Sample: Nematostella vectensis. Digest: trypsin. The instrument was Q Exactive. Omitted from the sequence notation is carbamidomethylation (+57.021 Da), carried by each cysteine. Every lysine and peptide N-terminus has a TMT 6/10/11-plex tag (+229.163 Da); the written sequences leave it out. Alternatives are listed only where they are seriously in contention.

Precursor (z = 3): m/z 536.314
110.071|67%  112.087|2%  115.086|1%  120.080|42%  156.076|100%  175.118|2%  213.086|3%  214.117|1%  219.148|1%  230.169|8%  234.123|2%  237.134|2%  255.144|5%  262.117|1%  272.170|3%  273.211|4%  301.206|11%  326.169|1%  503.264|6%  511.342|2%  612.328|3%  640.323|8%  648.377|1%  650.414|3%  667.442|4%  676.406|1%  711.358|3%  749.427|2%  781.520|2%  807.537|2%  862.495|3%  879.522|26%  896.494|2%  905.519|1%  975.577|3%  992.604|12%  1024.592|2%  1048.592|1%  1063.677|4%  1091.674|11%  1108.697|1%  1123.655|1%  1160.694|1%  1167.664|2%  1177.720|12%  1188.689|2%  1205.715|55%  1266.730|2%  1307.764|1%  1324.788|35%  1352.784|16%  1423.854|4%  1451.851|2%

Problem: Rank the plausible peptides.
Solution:
* APIRPDLVNFVH - confident, 99%

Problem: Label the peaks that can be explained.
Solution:
imm H 110.07
imm R-NH3 112.09
imm F 120.08
y1 156.08
internal-PD 213.09
internal-VN 214.12
intact tag 230.17
internal-NF-CO 234.12
y2-H2O 237.13
y2 255.14
internal-NF 262.12
a1 273.21
b1 301.21
internal-PDL 326.17
b3 511.34
b4-NH3 650.41
b4 667.44
b6-NH3 862.50
b6 879.52
b7-NH3 975.58
b7 992.60
a8 1063.68
b8 1091.67
a9 1177.72
b9-NH3 1188.69
b9 1205.72
a10 1324.79
b10 1352.78
a11 1423.85
b11 1451.85

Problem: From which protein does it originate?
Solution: Large ribosomal subunit protein uL4 C-terminal domain-containing protein (NEMVEDRAFT_v1g237610, A7SZ61), residues 28 to 39.